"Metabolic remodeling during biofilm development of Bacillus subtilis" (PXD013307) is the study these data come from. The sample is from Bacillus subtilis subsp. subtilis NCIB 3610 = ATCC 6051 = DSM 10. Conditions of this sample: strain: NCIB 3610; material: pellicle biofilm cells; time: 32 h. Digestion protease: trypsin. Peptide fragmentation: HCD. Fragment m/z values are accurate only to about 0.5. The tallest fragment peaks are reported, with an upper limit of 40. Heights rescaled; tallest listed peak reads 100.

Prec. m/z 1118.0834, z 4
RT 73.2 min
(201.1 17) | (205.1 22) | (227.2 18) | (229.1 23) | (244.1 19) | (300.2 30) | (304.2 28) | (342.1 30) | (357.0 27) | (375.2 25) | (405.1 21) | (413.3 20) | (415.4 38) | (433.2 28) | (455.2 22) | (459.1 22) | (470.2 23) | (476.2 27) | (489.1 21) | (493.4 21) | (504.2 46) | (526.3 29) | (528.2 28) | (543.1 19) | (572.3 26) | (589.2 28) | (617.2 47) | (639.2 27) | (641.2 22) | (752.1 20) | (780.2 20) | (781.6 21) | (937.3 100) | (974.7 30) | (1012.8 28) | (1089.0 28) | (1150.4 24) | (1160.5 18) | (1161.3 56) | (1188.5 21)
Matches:
* FGVEALYQDALDILLPVEYPKAVEEAGIEPVDRPEIDVEK | high
Mods: none | Calculated monoisotopic mass: 4468.2941 Da | Precursor error: +2.3 ppm | Bond coverage: 12 of 39 | Protein: Trigger factor (tig, P80698) | Observed mass: 4468.304 Da
Interpreted peaks: b2 at 205.1, b3 at 304.2, y3 at 375.2, y7^2 at 415.4, b4 at 433.2, a5 at 476.2, y8^2 at 493.4, b5 at 504.2, b6 at 617.2, b7 at 780.2, y25^3 at 937.3, y26^3 at 974.7, y21^2 at 1160.5